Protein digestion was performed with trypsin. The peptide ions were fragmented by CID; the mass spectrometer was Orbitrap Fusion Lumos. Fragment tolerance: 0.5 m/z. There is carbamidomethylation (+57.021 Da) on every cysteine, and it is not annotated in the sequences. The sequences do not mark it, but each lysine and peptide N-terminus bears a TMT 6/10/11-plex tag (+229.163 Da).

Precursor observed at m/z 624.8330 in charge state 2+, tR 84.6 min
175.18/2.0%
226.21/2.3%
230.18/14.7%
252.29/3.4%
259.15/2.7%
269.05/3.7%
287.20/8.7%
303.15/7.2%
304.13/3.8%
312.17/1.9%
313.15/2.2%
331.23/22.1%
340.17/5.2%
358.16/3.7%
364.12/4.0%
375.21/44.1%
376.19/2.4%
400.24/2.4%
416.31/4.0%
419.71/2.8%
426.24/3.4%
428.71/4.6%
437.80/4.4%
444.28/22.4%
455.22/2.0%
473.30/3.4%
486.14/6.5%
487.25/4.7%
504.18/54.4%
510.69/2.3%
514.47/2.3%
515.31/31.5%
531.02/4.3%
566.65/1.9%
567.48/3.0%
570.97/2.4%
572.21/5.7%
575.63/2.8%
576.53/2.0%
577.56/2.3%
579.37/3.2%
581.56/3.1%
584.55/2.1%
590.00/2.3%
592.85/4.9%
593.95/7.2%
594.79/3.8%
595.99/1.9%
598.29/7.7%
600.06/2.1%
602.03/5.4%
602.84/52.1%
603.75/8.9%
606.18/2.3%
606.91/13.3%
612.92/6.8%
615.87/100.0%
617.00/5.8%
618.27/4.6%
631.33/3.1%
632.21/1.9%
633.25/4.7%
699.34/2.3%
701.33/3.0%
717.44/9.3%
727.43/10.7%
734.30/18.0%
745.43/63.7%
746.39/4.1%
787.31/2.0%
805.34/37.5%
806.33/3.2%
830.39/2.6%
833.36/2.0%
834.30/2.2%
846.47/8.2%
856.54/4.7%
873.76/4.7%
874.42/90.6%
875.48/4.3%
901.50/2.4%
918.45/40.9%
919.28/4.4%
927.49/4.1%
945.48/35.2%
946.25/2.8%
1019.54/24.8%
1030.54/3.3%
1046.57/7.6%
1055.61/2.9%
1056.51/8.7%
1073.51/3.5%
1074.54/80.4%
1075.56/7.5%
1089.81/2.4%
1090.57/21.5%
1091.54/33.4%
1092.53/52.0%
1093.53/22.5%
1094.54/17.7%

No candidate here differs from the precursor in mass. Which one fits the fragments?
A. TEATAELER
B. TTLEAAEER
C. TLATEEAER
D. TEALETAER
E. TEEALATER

C fits best.

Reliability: 0.99
Annotation: 175.18 y1 | 287.20 y2-NH3 | 303.15 a1 | 304.13 y2 | 331.23 b1 | 358.16 y3-NH3 | 375.21 y3 | 376.19 y3 13C | 416.31 a2 | 426.24 b2-H2O | 444.28 b2 | 486.14 y4-H2O | 504.18 y4 | 515.31 b3 | 598.29 b4-H2O | 615.87 precursor-H2O++ | 633.25 y5 | 717.44 a5 | 727.43 b5-H2O | 734.30 y6 | 745.43 b5 | 746.39 b5 13C | 787.31 y7-H2O | 805.34 y7 | 806.33 y7 13C | 846.47 a6 | 856.54 b6-H2O | 874.42 b6 | 875.48 b6 13C | 918.45 y8 | 919.28 y8 13C | 927.49 b7-H2O | 945.48 b7 | 1046.57 a8 | 1056.51 b8-H2O | 1074.54 b8 | 1075.56 b8 13C